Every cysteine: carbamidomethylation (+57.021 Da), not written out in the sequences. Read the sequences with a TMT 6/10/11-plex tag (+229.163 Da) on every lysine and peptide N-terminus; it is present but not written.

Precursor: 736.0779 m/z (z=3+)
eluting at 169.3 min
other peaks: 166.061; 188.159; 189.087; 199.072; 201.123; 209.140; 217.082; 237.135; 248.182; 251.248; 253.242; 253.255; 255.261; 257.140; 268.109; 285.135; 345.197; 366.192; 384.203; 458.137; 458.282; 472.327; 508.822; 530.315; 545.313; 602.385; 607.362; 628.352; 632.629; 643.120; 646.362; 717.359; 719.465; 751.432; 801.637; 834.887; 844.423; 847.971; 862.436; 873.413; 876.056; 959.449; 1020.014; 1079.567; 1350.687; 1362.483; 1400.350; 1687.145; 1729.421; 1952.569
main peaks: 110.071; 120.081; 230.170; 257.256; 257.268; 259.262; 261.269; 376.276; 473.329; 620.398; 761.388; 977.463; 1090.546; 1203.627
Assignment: DLSTDTDLIFHVFPK
Reliability: confident
Alternative assignments: none
Mods: only the fixed ones; Elemental formula: C97[13C]8H162N20[15N]2O29; Calculated monoisotopic mass: 2205.2087 Da; Precursor mass error: +1.4 ppm; Cleavages seen: 14 of 14; Neutral mass: 2205.212 Da
Interpreted peaks: 110.071 = H immonium, 120.081 = F immonium, 189.087 = int(ST), 199.072 = int(TD-H2O), 201.123 = int(LS), 209.140 = int(HV-CO), 217.082 = int(TD), 230.170 = whole tag, 237.135 = int(HV), 257.140 = int(FH-CO), 285.135 = int(FH), 345.197 = b1, 376.276 = y1, 384.203 = int(FHV), 458.282 = b2, 473.329 = y2, 545.313 = b3, 602.385 = y3-H2O, 620.398 = y3, 628.352 = b4-H2O, 646.362 = b4, 719.465 = y4, 761.388 = b5, 844.423 = b6-H2O, 862.436 = b6, 959.449 = b7-H2O, 977.463 = b7, 1090.546 = b8, 1203.627 = b9, 1350.687 = b10

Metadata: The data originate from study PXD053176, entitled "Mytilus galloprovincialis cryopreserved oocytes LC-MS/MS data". Material from Mytilus galloprovincialis was analysed. The sample: material: oocytes; multiplexed conditions: seawater control, DMSO 1.5 M, ethylene glycol 1.5 M, each cryoprotectant with flash freezing or monitored slow freezing; fraction: 6. The enzyme used for digestion was trypsin. Instrument of acquisition: LTQ Orbitrap Elite.